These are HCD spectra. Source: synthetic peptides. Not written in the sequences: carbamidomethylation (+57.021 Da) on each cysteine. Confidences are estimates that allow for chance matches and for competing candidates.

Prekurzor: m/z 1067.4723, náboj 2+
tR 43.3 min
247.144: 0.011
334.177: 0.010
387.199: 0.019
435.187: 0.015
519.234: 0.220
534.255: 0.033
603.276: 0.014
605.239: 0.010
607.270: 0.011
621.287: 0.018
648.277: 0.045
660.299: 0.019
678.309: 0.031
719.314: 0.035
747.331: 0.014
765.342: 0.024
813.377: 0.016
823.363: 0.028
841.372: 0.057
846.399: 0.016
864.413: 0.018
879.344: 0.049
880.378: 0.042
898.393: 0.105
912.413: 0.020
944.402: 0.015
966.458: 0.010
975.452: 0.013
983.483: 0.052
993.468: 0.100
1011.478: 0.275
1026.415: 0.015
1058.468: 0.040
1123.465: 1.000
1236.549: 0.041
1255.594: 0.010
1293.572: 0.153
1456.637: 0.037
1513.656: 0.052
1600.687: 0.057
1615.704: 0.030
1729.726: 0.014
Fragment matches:
  519.234 y4
  648.277 y5 +E
  719.314 y6 +A
  879.344 y7 +C
  1026.415 y8 +F
  1123.465 y9 +P
  1236.549 y10 +I
  1293.572 y11 +G
  1456.637 y12 +Y
  1513.656 y13 +G
  1600.687 y14 +S
  1729.726 y15 +E
  944.402 y17(2+) +SA
  247.144 b2 +VF
  334.177 b3 +S
  534.255 b5 +AE
  621.287 b6 +S
  678.309 b7 +G
  841.372 b8 +Y
  898.393 b9 +G
  1011.478 b10 +I
  1255.594 b12 +PF
  1615.704 b15 +CAE
  387.199 b4-H2O
  603.276 b6-H2O
  660.299 b7-H2O
  823.363 b8-H2O
  880.378 b9-H2O
  993.468 b10-H2O
  813.377 a8
  983.483 a10
  1058.468 precursor-H2O(2+)
  435.187 internal FSAE
  605.239 internal PFCAE
Peptide matches:
  VFSAESGYGIPFCAEPCSR | 0.99
Modifications: only the fixed ones
Molecular formula: C93H136N24O30S2
Calculated monoisotopic mass: 2132.9296 Da
Precursor error: +0.2 ppm
Intensity explained: 95%
Bond coverage: 14 of 18
Precursor neutral mass: 2132.930 Da